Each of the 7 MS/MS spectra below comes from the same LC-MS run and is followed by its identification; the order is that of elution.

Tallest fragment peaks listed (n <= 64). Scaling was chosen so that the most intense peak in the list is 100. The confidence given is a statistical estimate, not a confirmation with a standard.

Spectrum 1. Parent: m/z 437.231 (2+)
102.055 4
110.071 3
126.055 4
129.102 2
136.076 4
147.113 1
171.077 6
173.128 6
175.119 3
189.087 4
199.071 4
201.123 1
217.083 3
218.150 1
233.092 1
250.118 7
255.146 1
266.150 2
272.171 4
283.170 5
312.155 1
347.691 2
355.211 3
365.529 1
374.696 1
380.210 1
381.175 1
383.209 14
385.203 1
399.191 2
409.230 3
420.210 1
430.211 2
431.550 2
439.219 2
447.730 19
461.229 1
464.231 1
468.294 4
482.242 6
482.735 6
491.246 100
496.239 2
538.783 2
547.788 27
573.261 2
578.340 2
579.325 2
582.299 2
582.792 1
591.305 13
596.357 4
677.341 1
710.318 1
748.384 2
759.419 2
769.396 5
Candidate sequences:
  NYQLHAK	90%
PTMs: none | Elemental formula: C39H60N12O11 | Calculated mass: 872.4505 Da | Precursor neutral mass: 872.447 Da
Annotation:
102.055 4 none
110.071 3 imm(H)
126.055 4 none
129.102 2 y1-H2O
136.076 4 imm(Y)
147.113 1 y1
171.077 6 none
173.128 6 none
175.119 3 none
189.087 4 none
199.071 4 none
201.123 1 y2-NH3
217.083 3 none
218.150 1 y2
233.092 1 none
250.118 7 a2
255.146 1 none
266.150 2 none
272.171 4 none
283.170 5 none
312.155 1 none
347.691 2 none
355.211 3 y3
365.529 1 none
374.696 1 none
380.210 1 y6^2+
381.175 1 none
383.209 14 none
385.203 1 none
399.191 2 none
409.230 3 none
420.210 1 none
430.211 2 none
431.550 2 none
439.219 2 none
447.730 19 none
461.229 1 none
464.231 1 none
468.294 4 y4
482.242 6 none
482.735 6 none
491.246 100 none
496.239 2 none
538.783 2 none
547.788 27 none
573.261 2 none
578.340 2 none
579.325 2 y5-NH3
582.299 2 none
582.792 1 none
591.305 13 none
596.357 4 y5
677.341 1 none
710.318 1 b6-NH3
748.384 2 none
759.419 2 y6
769.396 5 none

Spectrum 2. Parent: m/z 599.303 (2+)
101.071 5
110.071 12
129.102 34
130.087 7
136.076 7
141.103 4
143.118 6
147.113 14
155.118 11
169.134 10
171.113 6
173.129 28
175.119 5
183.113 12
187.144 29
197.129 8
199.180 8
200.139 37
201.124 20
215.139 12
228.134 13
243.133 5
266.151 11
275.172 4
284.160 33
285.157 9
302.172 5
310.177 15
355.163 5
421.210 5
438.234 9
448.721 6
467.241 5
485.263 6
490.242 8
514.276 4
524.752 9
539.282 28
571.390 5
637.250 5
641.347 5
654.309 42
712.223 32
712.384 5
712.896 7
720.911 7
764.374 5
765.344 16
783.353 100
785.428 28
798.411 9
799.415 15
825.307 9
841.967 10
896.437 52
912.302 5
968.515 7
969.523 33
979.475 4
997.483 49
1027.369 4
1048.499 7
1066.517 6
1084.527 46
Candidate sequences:
  LSTLEDTQYK	99%
PTMs: none | Elemental formula: C52H84N12O20 | Calculated mass: 1196.5925 Da | Precursor neutral mass: 1196.591 Da
Annotation:
101.071 5 imm(Q)
110.071 12 none
129.102 34 y1-H2O
130.087 7 y1-NH3
136.076 7 imm(Y)
141.103 4 none
143.118 6 none
147.113 14 y1
155.118 11 none
169.134 10 none
171.113 6 none
173.129 28 a2
175.119 5 none
183.113 12 b2-H2O
187.144 29 int. TL-CO
197.129 8 int. TL-H2O
199.180 8 none
200.139 37 none
201.124 20 b2
215.139 12 int. TL
228.134 13 none
243.133 5 int. LE
266.151 11 none
275.172 4 none
284.160 33 b3-H2O
285.157 9 none
302.172 5 b3
310.177 15 y2
355.163 5 none
421.210 5 y3-NH3
438.234 9 y3
448.721 6 y7^2+
467.241 5 none
485.263 6 none
490.242 8 y8-H2O^2+
514.276 4 none
524.752 9 none
539.282 28 y4
571.390 5 none
637.250 5 none
641.347 5 none
654.309 42 y5
712.223 32 none
712.384 5 none
712.896 7 none
720.911 7 none
764.374 5 none
765.344 16 y6-H2O
783.353 100 y6
785.428 28 none
798.411 9 none
799.415 15 none
825.307 9 none
841.967 10 none
896.437 52 y7
912.302 5 none
968.515 7 none
969.523 33 none
979.475 4 y8-H2O
997.483 49 y8
1027.369 4 none
1048.499 7 none
1066.517 6 none
1084.527 46 none
Probably co-isolated: NIGISAHIDAGK [z=2] - 228.13 [b2] | 275.17 [y3] | 285.16 [b3] | 798.41 [y8] | 968.52 [y10]

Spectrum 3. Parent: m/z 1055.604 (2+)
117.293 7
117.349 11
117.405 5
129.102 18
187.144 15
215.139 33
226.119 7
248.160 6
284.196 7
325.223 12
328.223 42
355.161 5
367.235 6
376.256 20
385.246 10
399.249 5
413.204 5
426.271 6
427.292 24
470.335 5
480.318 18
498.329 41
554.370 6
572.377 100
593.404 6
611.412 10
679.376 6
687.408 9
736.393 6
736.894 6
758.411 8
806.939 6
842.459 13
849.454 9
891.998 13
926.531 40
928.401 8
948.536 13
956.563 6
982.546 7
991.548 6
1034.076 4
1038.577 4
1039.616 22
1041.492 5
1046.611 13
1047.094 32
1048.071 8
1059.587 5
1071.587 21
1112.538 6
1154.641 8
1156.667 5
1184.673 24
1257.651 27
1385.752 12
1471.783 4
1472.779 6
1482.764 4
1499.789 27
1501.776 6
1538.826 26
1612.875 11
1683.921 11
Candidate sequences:
  TIIVAINKCDLPAADPVKTK	99%
PTMs: none | Elemental formula: C94H164N24O28S | Calculated mass: 2109.1868 Da | Precursor neutral mass: 2109.193 Da
Annotation:
117.293 7 none
117.349 11 none
117.405 5 none
129.102 18 y1-H2O
187.144 15 a2
215.139 33 b2
226.119 7 none
248.160 6 y2
284.196 7 int. IVA
325.223 12 int. PVK
328.223 42 b3
355.161 5 int. PAAD
367.235 6 none
376.256 20 y3
385.246 10 none
399.249 5 none
413.204 5 none
426.271 6 int. PVKT
427.292 24 b4
470.335 5 a5
480.318 18 b5-H2O
498.329 41 b5
554.370 6 y5-H2O
572.377 100 y5
593.404 6 b6-H2O
611.412 10 b6
679.376 6 none
687.408 9 y6
736.393 6 none
736.894 6 none
758.411 8 none
806.939 6 y15^2+
842.459 13 y16^2+
849.454 9 none
891.998 13 y17^2+
926.531 40 y9
928.401 8 none
948.536 13 y18^2+
956.563 6 b9
982.546 7 b19^2+
991.548 6 none
1034.076 4 none
1038.577 4 none
1039.616 22 y10
1041.492 5 none
1046.611 13 none
1047.094 32 p-NH3^2+
1048.071 8 none
1059.587 5 none
1071.587 21 b10
1112.538 6 none
1154.641 8 y11
1156.667 5 none
1184.673 24 b11
1257.651 27 y12
1385.752 12 y13
1471.783 4 none
1472.779 6 none
1482.764 4 y14-NH3
1499.789 27 y14
1501.776 6 none
1538.826 26 b15
1612.875 11 y15
1683.921 11 y16

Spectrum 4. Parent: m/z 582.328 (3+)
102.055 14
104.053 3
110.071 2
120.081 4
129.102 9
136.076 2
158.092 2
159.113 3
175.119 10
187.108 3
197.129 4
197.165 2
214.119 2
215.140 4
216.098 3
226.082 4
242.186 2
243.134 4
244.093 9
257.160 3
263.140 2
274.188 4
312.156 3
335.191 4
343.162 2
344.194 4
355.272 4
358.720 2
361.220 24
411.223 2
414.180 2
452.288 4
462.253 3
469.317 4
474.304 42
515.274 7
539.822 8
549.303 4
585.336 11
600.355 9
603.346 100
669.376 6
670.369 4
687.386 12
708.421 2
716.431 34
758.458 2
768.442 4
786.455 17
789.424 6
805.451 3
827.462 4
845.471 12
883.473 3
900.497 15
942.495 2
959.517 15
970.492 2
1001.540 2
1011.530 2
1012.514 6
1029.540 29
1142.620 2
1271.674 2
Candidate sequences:
  KLLNMSVNEIELSVR	99%
PTMs: none | Elemental formula: C75H133N21O24S | Calculated mass: 1743.9553 Da | Precursor neutral mass: 1743.962 Da
Annotation:
102.055 14 imm(E)
104.053 3 imm(M)
110.071 2 none
120.081 4 none
129.102 9 none
136.076 2 none
158.092 2 y1-NH3
159.113 3 int. SV-CO
175.119 10 y1
187.108 3 int. SV
197.129 4 none
197.165 2 none
214.119 2 int. VN
215.140 4 int. EI-CO
216.098 3 int. NE-CO
226.082 4 int. NE-H2O
242.186 2 b2
243.134 4 int. EI
244.093 9 int. NE
257.160 3 y2-NH3
263.140 2 none
274.188 4 y2
312.156 3 none
335.191 4 b6-H2O^2+
343.162 2 int. VNE
344.194 4 b6^2+
355.272 4 b3
358.720 2 y6^2+
361.220 24 y3
411.223 2 none
414.180 2 none
452.288 4 b4-NH3
462.253 3 none
469.317 4 b4
474.304 42 y4
515.274 7 b9^2+
539.822 8 none
549.303 4 none
585.336 11 y5-H2O
600.355 9 b5
603.346 100 y5
669.376 6 b6-H2O
670.369 4 none
687.386 12 b6
708.421 2 none
716.431 34 y6
758.458 2 a7
768.442 4 b7-H2O
786.455 17 b7
789.424 6 none
805.451 3 none
827.462 4 y7-H2O
845.471 12 y7
883.473 3 b8-NH3
900.497 15 b8
942.495 2 y8-NH3
959.517 15 y8
970.492 2 none
1001.540 2 a9
1011.530 2 b9-H2O
1012.514 6 b9-NH3
1029.540 29 b9
1142.620 2 b10
1271.674 2 b11

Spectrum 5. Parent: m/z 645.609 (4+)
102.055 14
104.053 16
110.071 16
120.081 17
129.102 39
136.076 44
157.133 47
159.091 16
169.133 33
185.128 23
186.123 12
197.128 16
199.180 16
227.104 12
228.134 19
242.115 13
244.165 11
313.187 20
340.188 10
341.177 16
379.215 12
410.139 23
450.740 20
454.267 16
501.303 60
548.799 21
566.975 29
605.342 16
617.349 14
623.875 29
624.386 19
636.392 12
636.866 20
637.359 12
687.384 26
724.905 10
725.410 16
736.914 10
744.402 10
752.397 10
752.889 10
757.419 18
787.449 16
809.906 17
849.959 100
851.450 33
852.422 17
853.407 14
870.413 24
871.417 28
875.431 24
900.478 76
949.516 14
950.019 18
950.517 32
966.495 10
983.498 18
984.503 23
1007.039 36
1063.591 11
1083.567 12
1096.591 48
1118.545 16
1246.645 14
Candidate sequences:
  SGPVLINVTPELLKTMEPKNSSPK	99%
PTMs: none | Elemental formula: C114H195N29O36S | Calculated mass: 2578.4040 Da | Precursor neutral mass: 2578.407 Da
Annotation:
102.055 14 imm(E)
104.053 16 imm(M)
110.071 16 none
120.081 17 none
129.102 39 y1-H2O
136.076 44 none
157.133 47 none
159.091 16 none
169.133 33 none
185.128 23 none
186.123 12 none
197.128 16 none
199.180 16 none
227.104 12 none
228.134 19 none
242.115 13 b3
244.165 11 y2
313.187 20 y3-H2O
340.188 10 int. PEL
341.177 16 b4
379.215 12 y7^2+
410.139 23 none
450.740 20 none
454.267 16 b5
501.303 60 none
548.799 21 none
566.975 29 y15^3+
605.342 16 none
617.349 14 none
623.875 29 none
624.386 19 none
636.392 12 none
636.866 20 none
637.359 12 none
687.384 26 none
724.905 10 none
725.410 16 none
736.914 10 y13^2+
744.402 10 none
752.397 10 none
752.889 10 none
757.419 18 y7
787.449 16 none
809.906 17 none
849.959 100 y15^2+
851.450 33 none
852.422 17 none
853.407 14 none
870.413 24 none
871.417 28 none
875.431 24 none
900.478 76 y16^2+
949.516 14 none
950.019 18 y17^2+
950.517 32 y17^2+ isotope
966.495 10 none
983.498 18 none
984.503 23 none
1007.039 36 y18^2+
1063.591 11 y19^2+
1083.567 12 none
1096.591 48 none
1118.545 16 y10
1246.645 14 y11
Probably co-isolated: EGGIREPMIVYWPGVTK [z=3] - 501.30 [y5] | 687.38 [y6] | 870.41 [b8] | 949.52 [y8] | 983.50 [b9]

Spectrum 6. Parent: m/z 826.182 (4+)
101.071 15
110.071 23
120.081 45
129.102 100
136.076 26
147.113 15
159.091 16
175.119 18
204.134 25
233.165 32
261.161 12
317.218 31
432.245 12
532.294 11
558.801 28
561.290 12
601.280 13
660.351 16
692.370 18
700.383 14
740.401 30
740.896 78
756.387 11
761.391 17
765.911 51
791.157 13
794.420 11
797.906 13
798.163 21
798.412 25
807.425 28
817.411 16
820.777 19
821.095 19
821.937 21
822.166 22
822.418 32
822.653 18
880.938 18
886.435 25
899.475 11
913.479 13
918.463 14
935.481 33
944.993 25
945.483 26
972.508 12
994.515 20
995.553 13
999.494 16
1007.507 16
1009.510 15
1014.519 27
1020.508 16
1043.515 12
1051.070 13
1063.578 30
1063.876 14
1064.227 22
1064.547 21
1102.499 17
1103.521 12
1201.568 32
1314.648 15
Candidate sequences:
  IFDNQHEFAVLVKDDPELQKQFVEDLGK	90%
PTMs: none | Elemental formula: C150H229N37O47 | Calculated mass: 3300.6667 Da | Precursor neutral mass: 3300.699 Da
Annotation:
101.071 15 imm(Q)
110.071 23 imm(H)
120.081 45 imm(F)
129.102 100 y1-H2O
136.076 26 none
147.113 15 y1
159.091 16 none
175.119 18 none
204.134 25 y2
233.165 32 a2
261.161 12 b2
317.218 31 y3
432.245 12 y4
532.294 11 y9^2+
558.801 28 none
561.290 12 y5
601.280 13 b10^2+
660.351 16 y6
692.370 18 none
700.383 14 none
740.401 30 none
740.896 78 none
756.387 11 none
761.391 17 none
765.911 51 y13^2+
791.157 13 none
794.420 11 none
797.906 13 y27^4+
798.163 21 y27^4+ isotope
798.412 25 y27^4+ 2nd isotope
807.425 28 y7
817.411 16 none
820.777 19 none
821.095 19 none
821.937 21 none
822.166 22 none
822.418 32 none
822.653 18 none
880.938 18 y15^2+
886.435 25 b15^2+
899.475 11 none
913.479 13 none
918.463 14 y8-NH3
935.481 33 y8
944.993 25 y16^2+
945.483 26 none
972.508 12 none
994.515 20 y17^2+
995.553 13 none
999.494 16 b17^2+
1007.507 16 none
1009.510 15 none
1014.519 27 y26^3+
1020.508 16 none
1043.515 12 none
1051.070 13 y18^2+
1063.578 30 y9
1063.876 14 none
1064.227 22 none
1064.547 21 none
1102.499 17 b9
1103.521 12 none
1201.568 32 b10
1314.648 15 b11

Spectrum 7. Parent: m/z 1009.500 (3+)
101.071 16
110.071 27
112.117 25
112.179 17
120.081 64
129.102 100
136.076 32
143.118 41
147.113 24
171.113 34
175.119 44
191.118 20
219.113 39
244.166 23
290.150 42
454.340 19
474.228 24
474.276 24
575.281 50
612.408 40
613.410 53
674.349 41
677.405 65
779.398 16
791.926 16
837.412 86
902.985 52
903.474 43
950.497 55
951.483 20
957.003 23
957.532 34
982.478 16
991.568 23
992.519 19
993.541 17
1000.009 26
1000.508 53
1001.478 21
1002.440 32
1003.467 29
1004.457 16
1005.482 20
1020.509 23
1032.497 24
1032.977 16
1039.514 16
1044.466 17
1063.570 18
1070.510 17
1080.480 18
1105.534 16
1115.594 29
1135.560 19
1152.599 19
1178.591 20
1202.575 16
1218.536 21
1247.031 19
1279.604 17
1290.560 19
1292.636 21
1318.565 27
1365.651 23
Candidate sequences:
  SKDLFTSPYYYIQQNDIIYVTPSDR	99%
PTMs: none | Elemental formula: C139H204N32O44 | Calculated mass: 3025.4709 Da | Precursor neutral mass: 3025.478 Da
Annotation:
101.071 16 imm(Q)
110.071 27 none
112.117 25 none
112.179 17 none
120.081 64 imm(F)
129.102 100 none
136.076 32 imm(Y)
143.118 41 none
147.113 24 none
171.113 34 none
175.119 44 y1
191.118 20 none
219.113 39 none
244.166 23 none
290.150 42 y2
454.340 19 none
474.228 24 y4
474.276 24 none
575.281 50 y5
612.408 40 none
613.410 53 none
674.349 41 y6
677.405 65 none
779.398 16 b7
791.926 16 none
837.412 86 y7
902.985 52 none
903.474 43 none
950.497 55 y8
951.483 20 none
957.003 23 none
957.532 34 none
982.478 16 none
991.568 23 none
992.519 19 none
993.541 17 none
1000.009 26 none
1000.508 53 none
1001.478 21 none
1002.440 32 none
1003.467 29 none
1004.457 16 none
1005.482 20 none
1020.509 23 none
1032.497 24 none
1032.977 16 none
1039.514 16 b9
1044.466 17 none
1063.570 18 y9
1070.510 17 none
1080.480 18 none
1105.534 16 none
1115.594 29 none
1135.560 19 none
1152.599 19 none
1178.591 20 y10
1202.575 16 b10
1218.536 21 none
1247.031 19 none
1279.604 17 none
1290.560 19 none
1292.636 21 y11
1318.565 27 none
1365.651 23 b11

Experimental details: The biological material was derived from Akkermansia muciniphila ATCC BAA-835. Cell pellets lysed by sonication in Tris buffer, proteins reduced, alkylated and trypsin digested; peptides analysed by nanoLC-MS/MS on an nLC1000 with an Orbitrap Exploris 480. Sample details: strain: MucT (ATCC BAA-835); material: cells; medium: basal medium; treatment: vehicle control; time: 21 h. Digestion protease: trypsin. Note that the data were acquired on Orbitrap Exploris 480 with HCD fragmentation.